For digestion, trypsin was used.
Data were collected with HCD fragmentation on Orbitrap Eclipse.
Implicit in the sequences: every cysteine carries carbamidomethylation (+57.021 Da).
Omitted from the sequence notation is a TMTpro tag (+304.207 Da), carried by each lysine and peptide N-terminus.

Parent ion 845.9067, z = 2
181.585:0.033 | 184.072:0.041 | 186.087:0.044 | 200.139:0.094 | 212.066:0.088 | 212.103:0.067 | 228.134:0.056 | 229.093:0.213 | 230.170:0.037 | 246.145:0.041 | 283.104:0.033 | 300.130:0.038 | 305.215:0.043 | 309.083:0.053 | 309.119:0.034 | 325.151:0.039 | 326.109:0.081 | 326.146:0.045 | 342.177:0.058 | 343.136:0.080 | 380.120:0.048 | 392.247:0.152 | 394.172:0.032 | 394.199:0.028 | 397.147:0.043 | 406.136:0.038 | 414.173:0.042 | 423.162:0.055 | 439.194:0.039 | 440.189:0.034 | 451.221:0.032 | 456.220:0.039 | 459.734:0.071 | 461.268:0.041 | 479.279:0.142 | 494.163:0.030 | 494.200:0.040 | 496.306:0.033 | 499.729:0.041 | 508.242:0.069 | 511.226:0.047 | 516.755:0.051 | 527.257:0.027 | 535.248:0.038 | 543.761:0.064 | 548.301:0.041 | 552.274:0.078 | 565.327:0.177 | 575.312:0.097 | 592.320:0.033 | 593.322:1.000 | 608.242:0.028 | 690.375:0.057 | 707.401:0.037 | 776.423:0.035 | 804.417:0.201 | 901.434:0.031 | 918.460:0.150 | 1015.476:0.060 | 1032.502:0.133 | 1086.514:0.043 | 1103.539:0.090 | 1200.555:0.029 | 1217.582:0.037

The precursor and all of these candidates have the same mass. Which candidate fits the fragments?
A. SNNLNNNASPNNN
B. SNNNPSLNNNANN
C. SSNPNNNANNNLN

It is C, SSNPNNNANNNLN. Matched b and y ions stand at 1 for A, 2 for B and 10 for C.

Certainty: 0.99
Fragment annotation: 246.145: y2 +LN, 392.247: b1 +S, 479.279: b2 +S, 593.322: b3 +N, 690.375: b4 +P, 804.417: b5 +N, 918.460: b6 +N, 1032.502: b7 +N, 1103.539: b8 +A, 1217.582: b9 +N, 228.134: y2-18, 342.177: y3-18, 456.220: y4-18, 461.268: b2-18, 575.312: b3-18, 901.434: b6-17, 1015.476: b7-17, 1086.514: b8-17, 1200.555: b9-17, 565.327: a3, 776.423: a5, 186.087: NA internal, 212.103: NP internal, 229.093: NN internal, 300.130: NNA internal, 326.146: NPN internal, 343.136: NNN internal, 414.173: NNNA internal, 440.189: NPNN internal, 511.226: PNNNA internal, 305.215: tag ion